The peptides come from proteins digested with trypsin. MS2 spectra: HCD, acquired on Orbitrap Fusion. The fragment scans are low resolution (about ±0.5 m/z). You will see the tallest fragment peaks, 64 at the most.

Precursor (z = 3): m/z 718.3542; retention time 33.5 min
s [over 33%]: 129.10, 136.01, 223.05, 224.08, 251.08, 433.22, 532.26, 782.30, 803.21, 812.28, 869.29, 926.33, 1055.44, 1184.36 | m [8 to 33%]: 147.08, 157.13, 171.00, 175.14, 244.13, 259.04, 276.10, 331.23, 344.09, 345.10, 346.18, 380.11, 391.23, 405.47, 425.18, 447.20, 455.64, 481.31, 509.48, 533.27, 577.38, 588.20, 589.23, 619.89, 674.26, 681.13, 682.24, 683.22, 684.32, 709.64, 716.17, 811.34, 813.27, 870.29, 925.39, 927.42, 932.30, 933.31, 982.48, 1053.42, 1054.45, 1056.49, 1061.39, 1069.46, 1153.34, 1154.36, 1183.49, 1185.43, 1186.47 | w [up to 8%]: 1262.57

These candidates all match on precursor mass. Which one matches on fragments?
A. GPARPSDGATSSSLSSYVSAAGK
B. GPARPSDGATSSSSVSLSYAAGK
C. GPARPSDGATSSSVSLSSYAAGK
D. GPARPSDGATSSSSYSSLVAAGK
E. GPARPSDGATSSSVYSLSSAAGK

GPARPSDGATSSSLSSYVSAAGK, listed as A.

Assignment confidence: confident
What each peak is:
- y(1)-H2O, 129.10
- imm Y, 136.01
- y(1), 147.08
- b(9)++, 405.47
- y(5), 433.22
- b(10)++, 455.64
- y(6), 532.26
- b(13)-H2O++, 577.38
- b(7), 681.13
- y(8), 782.30
- b(17)++, 811.34
- y(9), 869.29
- y(9) isotope, 870.29
- y(10), 982.48
- y(11), 1069.46